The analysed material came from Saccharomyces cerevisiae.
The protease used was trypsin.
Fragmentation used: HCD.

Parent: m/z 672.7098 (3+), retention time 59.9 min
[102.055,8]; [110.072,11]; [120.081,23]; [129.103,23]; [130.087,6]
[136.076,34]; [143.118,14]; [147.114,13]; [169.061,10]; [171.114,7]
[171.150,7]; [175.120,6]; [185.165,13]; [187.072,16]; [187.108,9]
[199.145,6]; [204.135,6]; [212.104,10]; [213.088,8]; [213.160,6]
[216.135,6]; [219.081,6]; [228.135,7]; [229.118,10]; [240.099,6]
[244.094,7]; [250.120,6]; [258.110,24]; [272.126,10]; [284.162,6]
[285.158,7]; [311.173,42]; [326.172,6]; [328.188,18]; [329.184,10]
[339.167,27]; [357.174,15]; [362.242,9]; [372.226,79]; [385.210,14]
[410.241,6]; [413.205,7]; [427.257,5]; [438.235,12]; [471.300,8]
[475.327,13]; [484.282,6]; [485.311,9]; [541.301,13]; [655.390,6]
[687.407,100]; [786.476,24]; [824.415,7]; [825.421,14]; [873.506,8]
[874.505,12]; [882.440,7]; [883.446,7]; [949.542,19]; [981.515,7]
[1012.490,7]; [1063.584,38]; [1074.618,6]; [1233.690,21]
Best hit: EGAVVIDVGINYVPDISKK
Estimated confidence: 0.99
PTMs: none | Molecular formula: C91H150N22O29 | Calculated monoisotopic mass: 2015.0939 Da | Precursor error: +6.8 ppm | Backbone bonds with an ion: 10 of 18 | From protein: C-1-tetrahydrofolate synthase, mitochondrial (MIS1, P09440) | Organism: Saccharomyces cerevisiae | Order not shown by the fragments: E1-G2, V4-V8, G9-I10, P14-D15, S17-K18
Fragment ions: 147.114 -> y1 | 362.242 -> y3 | 475.327 -> y4 | 687.407 -> y6 | 786.476 -> y7 | 949.542 -> y8 | 1063.584 -> y9 | 1233.690 -> y11 | 187.072 -> b2 | 258.110 -> b3 | 129.103 -> y1-H2O | 130.087 -> y1-NH3 | 169.061 -> b2-H2O | 240.099 -> b3-H2O | 339.167 -> b4-H2O | 438.235 -> b5-H2O | 102.055 -> a1 | 143.118 -> int(AV-CO) | 171.114 -> int(AV) | 171.150 -> int(VV-CO) | 185.165 -> int(VI-CO) | 199.145 -> int(VV) | 213.088 -> int(PD) | 213.160 -> int(VI) | 216.135 -> int(SK) | 228.135 -> int(IN) | 229.118 -> int(ID) | 272.126 -> int(DVG) | 285.158 -> int(GIN) | 326.172 -> int(PDI) | 328.188 -> int(VID) | 385.210 -> int(IDVG) | 413.205 -> int(PDIS) | 427.257 -> int(VVID) | 541.301 -> int(PDISK) | 136.076 -> imm Y